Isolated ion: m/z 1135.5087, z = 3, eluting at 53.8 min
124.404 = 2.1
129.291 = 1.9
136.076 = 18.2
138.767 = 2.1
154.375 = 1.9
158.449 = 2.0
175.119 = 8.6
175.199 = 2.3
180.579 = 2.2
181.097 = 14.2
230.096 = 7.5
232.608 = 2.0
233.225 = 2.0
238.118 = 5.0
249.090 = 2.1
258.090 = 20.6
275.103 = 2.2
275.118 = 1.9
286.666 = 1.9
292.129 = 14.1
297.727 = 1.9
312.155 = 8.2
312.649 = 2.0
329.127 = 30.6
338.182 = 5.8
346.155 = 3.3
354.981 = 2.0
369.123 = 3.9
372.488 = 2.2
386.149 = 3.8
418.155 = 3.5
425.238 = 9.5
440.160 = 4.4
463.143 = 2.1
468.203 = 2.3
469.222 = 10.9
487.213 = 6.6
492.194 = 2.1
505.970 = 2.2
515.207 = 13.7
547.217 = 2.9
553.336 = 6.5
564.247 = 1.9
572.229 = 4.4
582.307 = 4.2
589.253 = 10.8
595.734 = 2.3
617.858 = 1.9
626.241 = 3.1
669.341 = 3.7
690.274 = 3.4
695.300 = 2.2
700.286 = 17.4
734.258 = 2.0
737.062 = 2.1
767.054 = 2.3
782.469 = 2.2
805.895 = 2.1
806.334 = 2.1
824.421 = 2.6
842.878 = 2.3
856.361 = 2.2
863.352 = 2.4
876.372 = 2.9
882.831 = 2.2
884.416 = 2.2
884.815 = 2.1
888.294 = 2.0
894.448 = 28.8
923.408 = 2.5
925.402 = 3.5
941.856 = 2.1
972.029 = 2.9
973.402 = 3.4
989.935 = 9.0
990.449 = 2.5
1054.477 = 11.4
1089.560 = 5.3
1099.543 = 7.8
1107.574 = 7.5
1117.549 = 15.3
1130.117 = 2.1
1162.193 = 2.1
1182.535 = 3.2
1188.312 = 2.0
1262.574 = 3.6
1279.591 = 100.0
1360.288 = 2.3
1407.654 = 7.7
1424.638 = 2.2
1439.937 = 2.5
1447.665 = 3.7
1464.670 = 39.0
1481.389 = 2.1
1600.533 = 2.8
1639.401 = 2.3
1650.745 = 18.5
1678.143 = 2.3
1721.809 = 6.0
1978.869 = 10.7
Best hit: LEDGVETYVKYQPC[Carbamidomethyl]AWGQPQC[Carbamidomethyl]PQSIMYR selected as M+1 45%; or LEDGVETYVKYQ[Deamidated]PC[Carbamidomethyl]AWGQPQC[Carbamidomethyl]PQSIMYR 45%
Either deamidation, or the instrument picked a heavier isotope.
Precursor neutral mass: 3403.504 Da (M+1 peak)
What each peak is (first sequence): 1279.591 y10, 1464.670 y12, 329.127 internal-PC[Carbamidomethyl]A, 894.448 y7, 258.090 internal-PC[Carbamidomethyl], 1650.745 y13, 136.076 Imm-Y, 700.286 internal-PC[Carbamidomethyl]AWGQ, 1117.549 b10-NH3, 292.129 internal-YQ, 515.207 internal-PC[Carbamidomethyl]AW, 1054.477 y8, 469.222 y3, 1978.869 y16, 989.935 y16 2+, 175.119 y1, 1407.654 y11, 230.096 internal-PC[Carbamidomethyl]-CO, 1721.809 y14, 338.182 y2, 572.229 internal-PC[Carbamidomethyl]AWG, 582.307 y4, 386.149 internal-QPC[Carbamidomethyl], 669.341 y5, 1262.574 y10-NH3, 418.155 internal-C[Carbamidomethyl]AW, 1182.535 y9, 990.449 b17-NH3 2+

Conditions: This sample is of Homo sapiens origin. Recorded for this sample: clinical group: histologically normal; time: fetal; material: ovary; extract: basic reversed-phase peptide fractionation; method: basic reversed-phase fractionation, LTQ Orbitrap Elite; fraction: 20. Ions fragmented via HCD.